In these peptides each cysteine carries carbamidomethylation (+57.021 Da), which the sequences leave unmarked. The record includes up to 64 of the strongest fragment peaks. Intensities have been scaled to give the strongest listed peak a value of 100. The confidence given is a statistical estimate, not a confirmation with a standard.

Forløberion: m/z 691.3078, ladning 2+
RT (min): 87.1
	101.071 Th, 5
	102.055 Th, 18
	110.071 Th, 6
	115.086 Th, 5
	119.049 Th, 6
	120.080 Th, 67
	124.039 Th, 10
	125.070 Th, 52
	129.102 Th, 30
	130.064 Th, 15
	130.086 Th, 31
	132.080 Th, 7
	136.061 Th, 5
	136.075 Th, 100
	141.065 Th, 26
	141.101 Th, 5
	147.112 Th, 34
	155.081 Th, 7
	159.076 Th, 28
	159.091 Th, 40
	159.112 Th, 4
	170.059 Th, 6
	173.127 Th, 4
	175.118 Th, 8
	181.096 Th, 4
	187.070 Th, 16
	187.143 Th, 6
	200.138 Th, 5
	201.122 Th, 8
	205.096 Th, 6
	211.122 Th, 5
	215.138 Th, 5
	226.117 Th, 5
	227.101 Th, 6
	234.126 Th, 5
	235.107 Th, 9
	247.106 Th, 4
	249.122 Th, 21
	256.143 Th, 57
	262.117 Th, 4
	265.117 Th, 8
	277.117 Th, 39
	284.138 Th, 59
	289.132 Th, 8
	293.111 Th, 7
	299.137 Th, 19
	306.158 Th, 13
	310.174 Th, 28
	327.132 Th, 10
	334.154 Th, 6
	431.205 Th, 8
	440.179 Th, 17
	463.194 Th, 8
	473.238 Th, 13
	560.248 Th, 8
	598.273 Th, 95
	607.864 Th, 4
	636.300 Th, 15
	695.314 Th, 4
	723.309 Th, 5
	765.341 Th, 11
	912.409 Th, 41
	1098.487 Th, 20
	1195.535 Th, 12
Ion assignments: 147.112 is y(1), 310.174 is y(2), 473.238 is y(3), 636.300 is y(4), 765.341 is y(5), 912.409 is y(6), 1098.487 is y(7), 1195.535 is y(8), 598.273 is y(8)^2, 187.070 is b(2), 129.102 is y(1)-18, 130.086 is y(1)-17, 159.076 is a(2), 227.101 is internal-EP, 249.122 is internal-FE-28, 256.143 is internal-PW-28, 265.117 is internal-EY-28, 277.117 is internal-FE, 284.138 is internal-PW, 293.111 is internal-EY, 299.137 is internal-YY-28, 306.158 is internal-WF-28, 327.132 is internal-YY, 334.154 is internal-WF, 431.205 is internal-PWF, 440.179 is internal-FEY, 463.194 is internal-WFE, 560.248 is internal-EPWF, 723.309 is internal-PWFEY, 102.055 is imm(E), 120.080 is imm(F), 136.075 is imm(Y), 159.091 is imm(W)
Ranked matches:
1. GEPWFEYYYK [almost certain, 99%]
Mass error: -1.2 ppm
Matched intensity: 78%
Bond coverage: 8 of 9
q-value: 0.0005
Protein: NADH dehydrogenase [ubiquinone] 1 alpha subcomplex subunit 10, mitochondrial (bma-nuo-4, A0A0H5SNW0)
Location: 401-410
Organism: Brugia malayi
Measured neutral mass: 1380.601 Da

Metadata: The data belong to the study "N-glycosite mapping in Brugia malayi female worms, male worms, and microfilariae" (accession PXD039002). The sample was obtained from Brugia malayi. Sample conditions: material: microfilariae; time: microfilariae; treatment: PNGase F deglycosylation in 18O water; extract: total tryptic peptides (no enrichment). The proteins had been digested by trypsin. These are HCD spectra acquired on Q Exactive.